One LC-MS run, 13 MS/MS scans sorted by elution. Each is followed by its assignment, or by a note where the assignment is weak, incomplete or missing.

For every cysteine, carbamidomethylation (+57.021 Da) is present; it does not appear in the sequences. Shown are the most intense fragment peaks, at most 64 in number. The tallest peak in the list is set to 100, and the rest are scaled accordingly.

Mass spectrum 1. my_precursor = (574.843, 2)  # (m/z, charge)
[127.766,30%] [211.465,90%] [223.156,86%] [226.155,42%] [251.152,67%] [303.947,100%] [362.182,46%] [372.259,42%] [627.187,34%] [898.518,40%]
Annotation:
223.16: a2
251.15: b2
362.18: b3-H2O
372.26: y3
226.16: int PK
898.52: y8
Call: HIEPAKTPKK [low]

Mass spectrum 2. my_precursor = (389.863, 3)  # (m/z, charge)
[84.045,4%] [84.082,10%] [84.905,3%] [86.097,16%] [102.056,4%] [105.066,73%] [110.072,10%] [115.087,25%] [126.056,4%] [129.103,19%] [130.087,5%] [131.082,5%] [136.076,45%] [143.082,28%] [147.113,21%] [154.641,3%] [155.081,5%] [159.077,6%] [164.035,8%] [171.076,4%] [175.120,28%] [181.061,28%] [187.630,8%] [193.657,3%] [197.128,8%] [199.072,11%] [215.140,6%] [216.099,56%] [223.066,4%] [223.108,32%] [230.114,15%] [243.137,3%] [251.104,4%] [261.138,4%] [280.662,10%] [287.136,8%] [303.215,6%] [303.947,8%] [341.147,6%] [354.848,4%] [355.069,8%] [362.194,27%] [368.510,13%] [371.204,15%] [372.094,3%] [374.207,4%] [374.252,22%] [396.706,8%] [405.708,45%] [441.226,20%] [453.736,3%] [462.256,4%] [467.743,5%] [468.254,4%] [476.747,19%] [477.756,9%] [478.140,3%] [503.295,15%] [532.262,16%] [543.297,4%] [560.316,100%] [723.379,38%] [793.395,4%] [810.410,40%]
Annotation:
560.32: y5
216.10: b2
405.71: y7(2+)
136.08: Y immonium
810.41: y7
723.38: y6
223.11: int SY-CO
143.08: int AA
175.12: y1
362.19: y6(2+)
115.09: int AA-CO
374.25: y3
441.23: y8(2+)
476.75: y9(2+)
532.26: y10-NH3(2+)
230.11: int AAS
503.30: y4
199.07: b2-NH3
280.66: y5(2+)
84.08: K-NH3 immonium
287.14: b3
396.71: y7-H2O(2+)
187.63: y3(2+)
159.08: int AS
303.22: y2
341.15: b4-NH3
467.74: y9-H2O(2+)
131.08: int AS-CO
251.10: int SY
102.06: E immonium
84.05: E-H2O immonium
Call: SQAASYGEAKR [very high]

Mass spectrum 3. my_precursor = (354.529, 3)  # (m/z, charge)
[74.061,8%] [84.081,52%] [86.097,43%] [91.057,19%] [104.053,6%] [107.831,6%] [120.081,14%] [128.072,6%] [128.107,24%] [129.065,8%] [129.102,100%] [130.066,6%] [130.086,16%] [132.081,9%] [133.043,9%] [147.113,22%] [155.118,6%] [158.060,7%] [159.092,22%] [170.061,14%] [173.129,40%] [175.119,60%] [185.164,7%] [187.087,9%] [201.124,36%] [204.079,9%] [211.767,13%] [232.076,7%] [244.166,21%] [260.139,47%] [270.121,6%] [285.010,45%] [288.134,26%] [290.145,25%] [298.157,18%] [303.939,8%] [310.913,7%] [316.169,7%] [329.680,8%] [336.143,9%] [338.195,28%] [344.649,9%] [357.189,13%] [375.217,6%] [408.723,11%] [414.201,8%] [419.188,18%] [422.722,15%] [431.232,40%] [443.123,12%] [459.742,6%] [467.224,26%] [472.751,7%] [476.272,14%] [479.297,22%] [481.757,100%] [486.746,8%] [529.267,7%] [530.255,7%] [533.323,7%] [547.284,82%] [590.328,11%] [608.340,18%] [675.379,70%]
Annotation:
481.76: y7(2+)
547.28: y4
675.38: y5
175.12: y1
84.08: K-NH3 immonium
260.14: int TW-CO
173.13: a2
431.23: y6(2+)
201.12: b2
338.20: y5(2+)
288.13: int TW
290.15: y2
159.09: W immonium
419.19: y3
422.72: y6-NH3(2+)
74.06: T immonium
329.68: y5-NH3(2+)
472.75: y7-H2O(2+)
530.26: y4-NH3
Call: VTWKKEDR [very high]

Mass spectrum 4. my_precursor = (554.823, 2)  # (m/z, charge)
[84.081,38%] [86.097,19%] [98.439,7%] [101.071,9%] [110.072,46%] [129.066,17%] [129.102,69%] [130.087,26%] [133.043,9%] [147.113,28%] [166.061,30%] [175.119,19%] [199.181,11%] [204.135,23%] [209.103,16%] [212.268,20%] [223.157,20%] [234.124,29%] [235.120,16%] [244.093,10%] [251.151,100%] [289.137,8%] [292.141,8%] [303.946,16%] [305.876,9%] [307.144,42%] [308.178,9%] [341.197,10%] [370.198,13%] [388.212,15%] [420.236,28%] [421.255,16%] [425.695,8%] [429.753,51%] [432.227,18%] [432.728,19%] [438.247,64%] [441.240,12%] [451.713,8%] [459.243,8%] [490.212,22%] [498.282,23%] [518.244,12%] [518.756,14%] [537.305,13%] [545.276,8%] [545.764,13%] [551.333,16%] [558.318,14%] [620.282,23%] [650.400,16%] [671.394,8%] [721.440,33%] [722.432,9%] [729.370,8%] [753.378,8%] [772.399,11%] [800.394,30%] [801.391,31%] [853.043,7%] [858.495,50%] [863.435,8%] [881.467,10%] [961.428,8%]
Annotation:
129.10: y1-H2O
84.08: K-NH3 immonium
721.44: y6
147.11: y1
130.09: y1-NH3
551.33: y4
650.40: y5
558.32: b5
370.20: b3-H2O
101.07: a1
459.24: b4
Call: QMKAVFRTK [high]

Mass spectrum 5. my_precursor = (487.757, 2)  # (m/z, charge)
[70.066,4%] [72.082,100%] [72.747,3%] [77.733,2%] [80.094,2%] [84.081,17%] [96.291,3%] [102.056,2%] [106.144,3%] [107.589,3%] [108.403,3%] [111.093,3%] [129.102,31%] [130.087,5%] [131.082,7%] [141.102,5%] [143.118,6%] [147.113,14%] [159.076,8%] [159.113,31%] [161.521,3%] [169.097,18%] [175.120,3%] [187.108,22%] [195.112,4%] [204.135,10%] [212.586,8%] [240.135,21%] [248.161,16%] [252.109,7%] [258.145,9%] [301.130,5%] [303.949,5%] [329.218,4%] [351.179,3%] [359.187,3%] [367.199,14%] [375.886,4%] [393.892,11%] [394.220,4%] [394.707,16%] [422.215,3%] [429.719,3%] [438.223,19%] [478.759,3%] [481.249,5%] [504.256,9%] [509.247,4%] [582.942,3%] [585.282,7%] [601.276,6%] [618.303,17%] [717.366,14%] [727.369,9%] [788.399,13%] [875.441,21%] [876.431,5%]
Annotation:
72.08: V immonium
159.11: a2
129.10: y1-H2O
187.11: b2
240.14: b3-H2O
875.44: y8
438.22: y8(2+)
169.10: b2-H2O
84.08: K-NH3 immonium
618.30: y5
394.71: y7(2+)
367.20: y3
147.11: y1
717.37: y6
788.40: y7
204.14: y2
504.26: y4
258.15: b3
159.08: int SA
131.08: int SA-CO
252.11: int NH
601.28: y5-NH3
130.09: y1-NH3
301.13: int HY
351.18: int VNH
359.19: y6(2+)
422.22: int AVNH
478.76: parent-H2O(2+)
Call: VSAVNHYGK [very high]

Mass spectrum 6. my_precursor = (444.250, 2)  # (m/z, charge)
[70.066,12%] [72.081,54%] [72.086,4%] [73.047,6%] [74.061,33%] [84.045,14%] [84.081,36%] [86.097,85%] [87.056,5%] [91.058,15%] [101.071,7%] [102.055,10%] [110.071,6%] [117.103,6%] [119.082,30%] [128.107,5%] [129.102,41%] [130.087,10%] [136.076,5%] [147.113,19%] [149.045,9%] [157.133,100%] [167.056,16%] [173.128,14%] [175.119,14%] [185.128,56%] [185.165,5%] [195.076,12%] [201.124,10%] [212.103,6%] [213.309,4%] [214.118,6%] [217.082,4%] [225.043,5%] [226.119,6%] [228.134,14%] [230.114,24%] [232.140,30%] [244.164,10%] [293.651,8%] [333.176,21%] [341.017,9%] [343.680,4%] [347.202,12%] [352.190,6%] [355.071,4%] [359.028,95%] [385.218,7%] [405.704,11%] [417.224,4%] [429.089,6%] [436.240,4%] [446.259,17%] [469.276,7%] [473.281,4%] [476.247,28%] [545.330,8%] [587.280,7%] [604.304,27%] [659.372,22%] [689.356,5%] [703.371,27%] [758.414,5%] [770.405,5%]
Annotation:
157.13: a2
86.10: L/I immonium
185.13: b2
72.08: V immonium
74.06: T immonium
476.25: y4
604.30: y5
703.37: y6
230.11: y4-NH3(2+)
175.12: y1
228.13: int VQ
84.05: E-H2O immonium
347.20: y3
102.06: E immonium
293.65: y5-H2O(2+)
587.28: y5-NH3
101.07: Q immonium
352.19: y6(2+)
343.68: y6-NH3(2+)
Call: AIVQEATR [very high]

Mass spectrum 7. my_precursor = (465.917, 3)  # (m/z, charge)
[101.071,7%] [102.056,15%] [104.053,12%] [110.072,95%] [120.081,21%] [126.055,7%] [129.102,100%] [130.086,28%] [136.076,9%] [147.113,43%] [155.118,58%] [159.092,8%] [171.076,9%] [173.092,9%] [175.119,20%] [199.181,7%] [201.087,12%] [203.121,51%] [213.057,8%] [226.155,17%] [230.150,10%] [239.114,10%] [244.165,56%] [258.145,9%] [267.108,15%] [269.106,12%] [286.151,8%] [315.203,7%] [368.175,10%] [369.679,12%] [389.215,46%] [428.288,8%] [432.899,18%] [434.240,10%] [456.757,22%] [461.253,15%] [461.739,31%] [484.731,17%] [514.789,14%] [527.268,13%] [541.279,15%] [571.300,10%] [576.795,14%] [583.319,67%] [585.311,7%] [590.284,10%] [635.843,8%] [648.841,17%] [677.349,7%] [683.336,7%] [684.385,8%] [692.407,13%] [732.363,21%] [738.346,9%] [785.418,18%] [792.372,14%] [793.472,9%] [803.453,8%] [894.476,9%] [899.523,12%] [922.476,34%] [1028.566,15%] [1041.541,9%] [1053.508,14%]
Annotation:
129.10: y1-H2O
110.07: H immonium
583.32: y10(2+)
244.17: y2
203.12: a2
389.22: y10(3+)
147.11: y1
130.09: y1-NH3
432.90: y11(3+)
226.16: y2-H2O
484.73: b8(2+)
648.84: y11(2+)
102.06: E immonium
541.28: b9(2+)
1028.57: y9
576.80: b10(2+)
514.79: y9(2+)
899.52: y8
104.05: M immonium
368.18: b3
428.29: y4
315.20: y3
Call: VMHETVRDLAPK [very high]

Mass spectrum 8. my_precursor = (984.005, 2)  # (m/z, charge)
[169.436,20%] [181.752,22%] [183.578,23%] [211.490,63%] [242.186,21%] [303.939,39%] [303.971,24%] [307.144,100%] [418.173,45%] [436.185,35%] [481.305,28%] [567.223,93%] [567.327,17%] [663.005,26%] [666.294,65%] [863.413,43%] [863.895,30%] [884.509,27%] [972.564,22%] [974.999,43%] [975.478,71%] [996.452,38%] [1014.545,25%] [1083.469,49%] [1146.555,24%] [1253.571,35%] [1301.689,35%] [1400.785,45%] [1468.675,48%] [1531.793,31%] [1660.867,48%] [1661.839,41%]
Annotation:
307.14: y2
567.22: y4
975.48: parent-NH3(2+)
666.29: y5
1083.47: y10
1660.87: b16
1468.68: y14
1400.79: b14
418.17: y3-H2O
863.41: y16(2+)
975.00: parent-H2O(2+)
996.45: y9
1253.57: y12
436.19: y3
1301.69: b13
1531.79: b15
481.31: b4-H2O
884.51: b8
242.19: b2
Call: KLKETNGLSGSSVVMECK [very high]

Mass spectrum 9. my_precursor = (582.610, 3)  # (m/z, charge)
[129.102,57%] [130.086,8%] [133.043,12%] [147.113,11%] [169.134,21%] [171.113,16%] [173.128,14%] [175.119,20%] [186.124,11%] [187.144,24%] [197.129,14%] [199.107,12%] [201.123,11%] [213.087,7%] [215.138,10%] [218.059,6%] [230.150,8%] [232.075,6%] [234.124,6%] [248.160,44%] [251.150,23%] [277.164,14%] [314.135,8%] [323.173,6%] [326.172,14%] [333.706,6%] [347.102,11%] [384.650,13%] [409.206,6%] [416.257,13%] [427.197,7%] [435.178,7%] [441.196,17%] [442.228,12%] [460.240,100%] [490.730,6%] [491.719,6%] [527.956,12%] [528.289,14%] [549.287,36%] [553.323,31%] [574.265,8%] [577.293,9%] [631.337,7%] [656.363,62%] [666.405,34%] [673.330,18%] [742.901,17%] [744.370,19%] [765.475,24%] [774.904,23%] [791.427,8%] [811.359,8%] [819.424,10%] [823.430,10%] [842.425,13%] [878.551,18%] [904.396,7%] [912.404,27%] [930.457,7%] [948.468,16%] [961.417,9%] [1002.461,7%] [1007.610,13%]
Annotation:
460.24: y4
656.36: y6
129.10: y1-H2O
248.16: y2
744.37: b7
673.33: b6
326.17: int EPV
842.43: y8
442.23: y4-H2O
133.04: C(cam) immonium
147.11: y1
347.10: int CGE
961.42: b9
314.14: int PDT
574.27: b5
230.15: y2-H2O
130.09: y1-NH3
904.40: b8
1002.46: y9
409.21: int PVPD
Call: GSDKWVACGEPVPDTK [very high]

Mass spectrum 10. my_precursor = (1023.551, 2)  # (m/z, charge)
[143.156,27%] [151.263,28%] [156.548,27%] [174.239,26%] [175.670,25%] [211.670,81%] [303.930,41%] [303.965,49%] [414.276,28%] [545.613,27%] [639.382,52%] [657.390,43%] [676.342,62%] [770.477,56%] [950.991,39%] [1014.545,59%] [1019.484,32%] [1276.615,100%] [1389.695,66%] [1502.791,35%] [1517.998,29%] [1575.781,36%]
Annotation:
1276.62: y11
1389.70: y12
676.34: y5
1014.55: parent-H2O(2+)
770.48: b7
639.38: b6-H2O
657.39: b6
950.99: y17-NH3(2+)
1502.79: y13
1019.48: y8
Call: KASEKLLGSIDIDHTQYK [high]

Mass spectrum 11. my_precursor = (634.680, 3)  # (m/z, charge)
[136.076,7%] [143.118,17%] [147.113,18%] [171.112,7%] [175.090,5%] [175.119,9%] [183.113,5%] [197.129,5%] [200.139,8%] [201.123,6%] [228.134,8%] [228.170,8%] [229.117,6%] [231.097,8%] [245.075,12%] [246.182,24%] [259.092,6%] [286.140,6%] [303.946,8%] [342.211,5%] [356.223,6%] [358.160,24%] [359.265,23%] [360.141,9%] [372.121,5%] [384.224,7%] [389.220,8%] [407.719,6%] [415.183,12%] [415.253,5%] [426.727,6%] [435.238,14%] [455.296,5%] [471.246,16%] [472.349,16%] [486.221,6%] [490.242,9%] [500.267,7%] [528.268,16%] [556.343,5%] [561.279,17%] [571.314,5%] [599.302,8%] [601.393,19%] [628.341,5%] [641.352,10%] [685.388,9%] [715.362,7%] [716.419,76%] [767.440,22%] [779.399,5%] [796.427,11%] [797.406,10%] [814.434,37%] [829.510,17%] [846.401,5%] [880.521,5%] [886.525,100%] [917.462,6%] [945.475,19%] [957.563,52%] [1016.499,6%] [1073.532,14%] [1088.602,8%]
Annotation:
886.53: y8
716.42: y6
957.56: y9
814.43: b7
358.16: int LDE
246.18: y2
359.27: y3
601.39: y5
945.48: b8
147.11: y1
829.51: y7
143.12: int GL-CO
528.27: b10-H2O(2+)
471.25: int LDEI
472.35: y4
1073.53: b10
245.08: int DE
415.18: int GLDE
796.43: b7-H2O
797.41: b7-NH3
360.14: int TEE
685.39: b6
231.10: int TE
228.17: b2
200.14: int NL-CO
228.13: int NL
1088.60: y10
171.11: int GL
715.36: y13-H2O(2+)
1016.50: b9
229.12: int LD
286.14: int GLD
407.72: b7(2+)
259.09: int EE
201.12: int LD-CO
455.30: b4
556.34: b5
415.25: y7(2+)
342.21: b3
Call: VKNLTEEMAGLDEIIVK [very high]

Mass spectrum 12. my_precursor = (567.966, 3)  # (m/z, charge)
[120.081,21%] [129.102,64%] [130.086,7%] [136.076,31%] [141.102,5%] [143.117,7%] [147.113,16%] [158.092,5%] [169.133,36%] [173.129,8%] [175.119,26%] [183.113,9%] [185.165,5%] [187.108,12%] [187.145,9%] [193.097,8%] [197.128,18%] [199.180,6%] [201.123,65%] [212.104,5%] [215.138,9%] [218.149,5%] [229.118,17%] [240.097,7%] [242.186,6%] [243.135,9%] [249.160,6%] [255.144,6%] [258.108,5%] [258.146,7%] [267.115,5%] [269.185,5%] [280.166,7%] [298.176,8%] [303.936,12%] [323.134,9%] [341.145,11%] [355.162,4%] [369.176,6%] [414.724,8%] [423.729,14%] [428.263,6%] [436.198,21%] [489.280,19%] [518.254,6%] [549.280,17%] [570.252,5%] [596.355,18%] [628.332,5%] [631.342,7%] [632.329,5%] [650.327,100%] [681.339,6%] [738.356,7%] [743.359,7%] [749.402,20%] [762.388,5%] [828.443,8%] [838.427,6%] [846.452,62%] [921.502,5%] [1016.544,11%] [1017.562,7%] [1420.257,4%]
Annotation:
650.33: y5
201.12: a2
846.45: y7
169.13: int PV-CO
175.12: y1
436.20: y3
749.40: y6
197.13: int PV
549.28: y4
229.12: b2
423.73: y7(2+)
215.14: int TL
243.14: int IE
187.15: int TL-CO
414.72: y7-H2O(2+)
298.18: int PVT
828.44: y7-H2O
743.36: b7
240.10: int EQ-H2O
258.15: int TVG
280.17: int PVT-H2O
838.43: b8-H2O
158.09: y1-NH3
258.11: int EQ
Call: DIEQTVGLPVTLTCR [very high]

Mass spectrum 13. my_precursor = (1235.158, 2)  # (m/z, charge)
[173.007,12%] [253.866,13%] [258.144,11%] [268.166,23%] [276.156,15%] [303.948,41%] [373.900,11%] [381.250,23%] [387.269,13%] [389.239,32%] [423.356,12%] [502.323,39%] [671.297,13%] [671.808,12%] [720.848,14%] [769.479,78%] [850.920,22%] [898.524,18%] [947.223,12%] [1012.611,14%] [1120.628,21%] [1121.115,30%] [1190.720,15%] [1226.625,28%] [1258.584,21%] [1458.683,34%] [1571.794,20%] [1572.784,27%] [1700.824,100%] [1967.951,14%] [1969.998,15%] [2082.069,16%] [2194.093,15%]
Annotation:
1700.82: b16
769.48: y7
502.32: y4
1458.68: b14
389.24: y3
1226.63: parent-NH3(2+)
1572.78: b15 iso1
381.25: int PAVI
268.17: int PAV
850.92: b16(2+)
1120.63: y21(2+)
1258.58: b12
1571.79: b15
898.52: y8
276.16: y2
720.85: b14-H2O(2+)
1967.95: b19
671.81: b13-NH3(2+)
258.14: y2-H2O
Call: NDGGVRENMATLTVLEPAVIIEK [high]

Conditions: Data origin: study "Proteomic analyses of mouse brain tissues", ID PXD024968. The sample is from Mus musculus. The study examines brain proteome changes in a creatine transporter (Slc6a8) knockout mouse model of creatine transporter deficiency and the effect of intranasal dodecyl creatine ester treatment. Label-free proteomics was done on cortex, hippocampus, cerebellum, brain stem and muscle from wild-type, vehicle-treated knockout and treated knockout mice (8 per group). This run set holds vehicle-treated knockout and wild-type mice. Tissue proteins run briefly into an SDS-PAGE gel, single band excised, trypsin digested; label-free shotgun LC-MS/MS on a Q Exactive HF; Mascot search against mouse SwissProt. Digestion enzyme: trypsin. The spectra come from Q Exactive HF, and fragmentation was by HCD.